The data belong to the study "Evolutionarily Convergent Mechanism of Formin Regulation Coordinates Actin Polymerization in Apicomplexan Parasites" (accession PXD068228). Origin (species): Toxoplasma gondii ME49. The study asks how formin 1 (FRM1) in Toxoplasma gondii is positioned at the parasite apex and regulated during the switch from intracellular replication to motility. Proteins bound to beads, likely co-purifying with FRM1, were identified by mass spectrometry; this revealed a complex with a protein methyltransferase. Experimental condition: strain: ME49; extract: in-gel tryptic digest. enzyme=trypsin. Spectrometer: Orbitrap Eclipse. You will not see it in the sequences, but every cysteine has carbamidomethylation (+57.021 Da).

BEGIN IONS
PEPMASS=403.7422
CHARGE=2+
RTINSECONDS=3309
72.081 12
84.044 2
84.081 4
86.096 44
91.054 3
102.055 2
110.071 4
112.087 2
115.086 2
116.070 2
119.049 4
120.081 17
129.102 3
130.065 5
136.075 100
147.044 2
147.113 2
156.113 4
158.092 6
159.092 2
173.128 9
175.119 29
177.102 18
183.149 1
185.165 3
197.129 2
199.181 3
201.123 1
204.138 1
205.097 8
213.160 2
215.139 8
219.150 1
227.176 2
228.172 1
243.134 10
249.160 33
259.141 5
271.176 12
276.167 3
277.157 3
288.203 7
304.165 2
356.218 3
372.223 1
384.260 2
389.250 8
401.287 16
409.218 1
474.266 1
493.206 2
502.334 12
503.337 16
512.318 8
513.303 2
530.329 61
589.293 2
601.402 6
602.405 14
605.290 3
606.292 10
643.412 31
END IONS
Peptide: YLAQIAK
Match confidence: 70%
Competing matches: -
Neutral mass: 805.470 Da
What each peak is: y1 = 147.113; y5 = 530.329; y6 = 643.412; b2 = 277.157; y1-H2O = 129.102; y2-NH3 = 201.123; y5-NH3 = 513.303; b2-H2O = 259.141; a2 = 249.160; imm. Q-NH3 = 84.044; imm. K-NH3 = 84.081; imm. L/I = 86.096; imm. Y = 136.075